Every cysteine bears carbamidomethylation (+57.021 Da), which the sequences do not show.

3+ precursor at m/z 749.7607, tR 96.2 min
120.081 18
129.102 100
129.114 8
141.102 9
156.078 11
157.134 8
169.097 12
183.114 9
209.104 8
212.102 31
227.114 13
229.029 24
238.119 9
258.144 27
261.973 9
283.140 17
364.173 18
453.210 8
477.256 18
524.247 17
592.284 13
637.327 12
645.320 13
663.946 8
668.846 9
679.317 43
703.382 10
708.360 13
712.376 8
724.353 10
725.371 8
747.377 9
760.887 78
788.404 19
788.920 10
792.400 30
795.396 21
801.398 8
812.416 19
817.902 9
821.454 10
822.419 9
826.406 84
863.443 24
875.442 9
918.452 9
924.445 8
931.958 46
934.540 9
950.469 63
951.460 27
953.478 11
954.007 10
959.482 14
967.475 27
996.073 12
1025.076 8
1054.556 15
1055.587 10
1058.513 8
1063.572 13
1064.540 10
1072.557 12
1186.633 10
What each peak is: 258.144 = y3 +PAA | 708.360 = y7 | 821.454 = y8 +L | 934.540 = y9 +L | 959.482 = b10 | 1072.557 = b11 +I | 183.114 = b2-NH3 | 712.376 = b7-H2O | 1054.556 = b11-H2O
Assignment: KATISNDGATILKLLDVVHPAA
Probability: 90%
Alternatives: n/a
Mods: none | Theoretical neutral mass: 2246.2634 Da | Bonds covered: 6 of 21 | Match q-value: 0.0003 | Observed mass: 2246.260 Da | Residues whose order the peaks leave open: K1-T10, L12-K13, D16-H19, P20-A22
Looks chimeric with: KVADALTNAVAHVDDMPNALSALSDLHAH/4 at m/z 749.88, with 156.078 = y1 | 227.114 = y2 | 364.173 = y3 | 477.256 = y4 | 592.284 = y5 | 679.317 = y6 | 792.400 = y7 | 950.469 = y9

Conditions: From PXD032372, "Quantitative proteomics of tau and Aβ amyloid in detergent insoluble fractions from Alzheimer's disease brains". Sampled organism(s): Homo sapiens. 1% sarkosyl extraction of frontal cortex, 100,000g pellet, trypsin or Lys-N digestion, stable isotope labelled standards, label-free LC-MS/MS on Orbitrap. Protein cleavage by Lys-N. How were the spectra acquired? On Orbitrap Eclipse, using HCD.